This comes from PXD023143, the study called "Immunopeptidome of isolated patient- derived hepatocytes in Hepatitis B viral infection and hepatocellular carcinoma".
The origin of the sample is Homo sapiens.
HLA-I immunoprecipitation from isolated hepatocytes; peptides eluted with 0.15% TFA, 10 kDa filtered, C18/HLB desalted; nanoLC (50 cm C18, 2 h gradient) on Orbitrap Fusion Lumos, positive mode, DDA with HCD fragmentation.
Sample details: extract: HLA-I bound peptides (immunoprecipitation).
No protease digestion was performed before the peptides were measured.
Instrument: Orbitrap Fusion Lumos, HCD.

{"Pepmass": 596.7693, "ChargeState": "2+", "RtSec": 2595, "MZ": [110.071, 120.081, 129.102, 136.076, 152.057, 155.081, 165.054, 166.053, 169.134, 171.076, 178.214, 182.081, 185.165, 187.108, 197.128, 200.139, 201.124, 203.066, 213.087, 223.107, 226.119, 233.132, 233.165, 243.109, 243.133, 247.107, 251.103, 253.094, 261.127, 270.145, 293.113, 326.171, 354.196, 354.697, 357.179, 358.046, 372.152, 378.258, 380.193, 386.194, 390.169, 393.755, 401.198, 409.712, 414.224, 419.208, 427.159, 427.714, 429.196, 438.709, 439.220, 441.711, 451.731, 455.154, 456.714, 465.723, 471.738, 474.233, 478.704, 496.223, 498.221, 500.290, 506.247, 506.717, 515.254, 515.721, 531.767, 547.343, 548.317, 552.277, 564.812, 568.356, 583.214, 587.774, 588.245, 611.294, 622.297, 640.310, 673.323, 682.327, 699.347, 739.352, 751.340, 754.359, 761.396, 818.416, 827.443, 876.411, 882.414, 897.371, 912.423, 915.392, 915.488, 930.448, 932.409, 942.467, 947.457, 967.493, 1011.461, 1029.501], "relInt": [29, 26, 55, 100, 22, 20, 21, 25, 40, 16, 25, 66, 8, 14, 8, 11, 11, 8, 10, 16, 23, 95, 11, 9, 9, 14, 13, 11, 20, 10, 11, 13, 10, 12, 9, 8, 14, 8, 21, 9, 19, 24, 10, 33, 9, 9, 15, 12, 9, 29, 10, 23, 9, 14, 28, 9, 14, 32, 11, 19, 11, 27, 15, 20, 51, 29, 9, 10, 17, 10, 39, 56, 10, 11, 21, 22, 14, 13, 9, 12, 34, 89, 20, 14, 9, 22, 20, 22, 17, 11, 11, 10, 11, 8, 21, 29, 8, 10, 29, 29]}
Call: M[Oxidation]IELHNQEY
Estimated confidence: 99%
Other possibilities: none found
Share of listed intensity explained: 28%; Backbone bonds with an ion: 6 of 8; From protein: Procathepsin L (CTSL, P07711); Protein positions: 58-66; Protein's organism: Homo sapiens; Observed mass: 1191.524 Da
Fragment ions: 182.081 (y1+ +Y); 932.409 (y7+); 261.127 (b2+ +M[Oxidation]I); 390.169 (b3+ +E); 640.310 (b5+ +LH); 754.359 (b6+ +N); 882.414 (b7+ +Q); 441.711 (b7++); 1011.461 (b8+ +E); 293.113 (y2-H2O+); 915.392 (y7-NH3+); 197.128 (b2-CH4SO+); 326.171 (b3-CH4SO+); 622.297 (b5-H2O+); 818.416 (b7-CH4SO+); 947.457 (b8-CH4SO+); 233.132 (a2+); 372.152 (internal NQE); 380.193 (internal ELH); 110.071 (imm. H); 136.076 (imm. Y)
Likely also present: YSDKFRDVY/2 at m/z 596.79, with 251.103 (b2+); 552.277 (y4+); 699.347 (y5+); 827.443 (y6+); 912.423 (b7+); 942.467 (y7+); 1029.501 (y8+)